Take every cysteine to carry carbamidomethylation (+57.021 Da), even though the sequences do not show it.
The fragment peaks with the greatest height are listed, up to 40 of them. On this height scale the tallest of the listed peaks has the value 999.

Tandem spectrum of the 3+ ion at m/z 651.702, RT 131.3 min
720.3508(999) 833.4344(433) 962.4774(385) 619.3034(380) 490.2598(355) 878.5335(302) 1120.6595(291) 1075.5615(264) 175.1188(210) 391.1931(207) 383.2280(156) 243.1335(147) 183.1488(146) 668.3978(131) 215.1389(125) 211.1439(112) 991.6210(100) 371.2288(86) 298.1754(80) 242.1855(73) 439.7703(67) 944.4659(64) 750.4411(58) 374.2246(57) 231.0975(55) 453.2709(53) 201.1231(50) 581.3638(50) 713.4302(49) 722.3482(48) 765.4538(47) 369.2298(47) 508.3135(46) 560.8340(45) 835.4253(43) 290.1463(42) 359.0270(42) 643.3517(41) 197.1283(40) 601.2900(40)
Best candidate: IKEPLSPILEITEVTDR (99%)
Formula: C87H149N21O29
Theoretical neutral mass: 1952.0830 Da
Explained intensity: 95%
Protein: Uncharacterized protein aq_1612 (aq_1612, O67542)
Position in protein: 24-40
Taxon: Aquifex aeolicus
Neutral mass: 1952.084 Da
Residues whose order the peaks leave open: I1-K2, P4-L5
Fragment annotation:
720.3508(999) [y6] 833.4344(433) [y7] 962.4774(385) [y8] 619.3034(380) [y5] 490.2598(355) [y4] 878.5335(302) [b8] 1120.6595(291) [b10] 1075.5615(264) [y9] 175.1188(210) [y1] 391.1931(207) [y3] 383.2280(156) [b7++] 243.1335(147) [int(LE)] 183.1488(146) [int(PL-CO)] 668.3978(131) [b6] 215.1389(125) [int(IT)] 211.1439(112) [int(PL)] 991.6210(100) [b9] 371.2288(86) [b3] 298.1754(80) [int(PLS)] 242.1855(73) [b2] 439.7703(67) [b8++] 944.4659(64) [y8-H2O] 750.4411(58) [?] 374.2246(57) [b7-H2O++] 231.0975(55) [int(TE)] 453.2709(53) [int(PILE)] 201.1231(50) [int(LS)] 581.3638(50) [b5] 713.4302(49) [?] 722.3482(48) [?] 765.4538(47) [b7] 369.2298(47) [?] 508.3135(46) [int(PLSPI)] 560.8340(45) [b10++] 835.4253(43) [?] 290.1463(42) [y2] 359.0270(42) [?] 643.3517(41) [y11++] 197.1283(40) [int(IT-H2O)] 601.2900(40) [y5-H2O]

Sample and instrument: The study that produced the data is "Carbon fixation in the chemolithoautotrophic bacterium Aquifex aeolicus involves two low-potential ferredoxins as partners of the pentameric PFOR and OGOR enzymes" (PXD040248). The sample was obtained from Aquifex aeolicus. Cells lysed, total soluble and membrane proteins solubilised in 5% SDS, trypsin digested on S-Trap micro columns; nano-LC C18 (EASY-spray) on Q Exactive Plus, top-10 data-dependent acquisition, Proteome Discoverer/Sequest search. Experimental condition: strain: VF5; material: cells; medium: SME mineral medium with thiosulfate under H2/CO2; time: late exponential phase; extract: total protein extract (5% SDS), S-Trap digestion. The digestion used trypsin. Fragmentation method: HCD.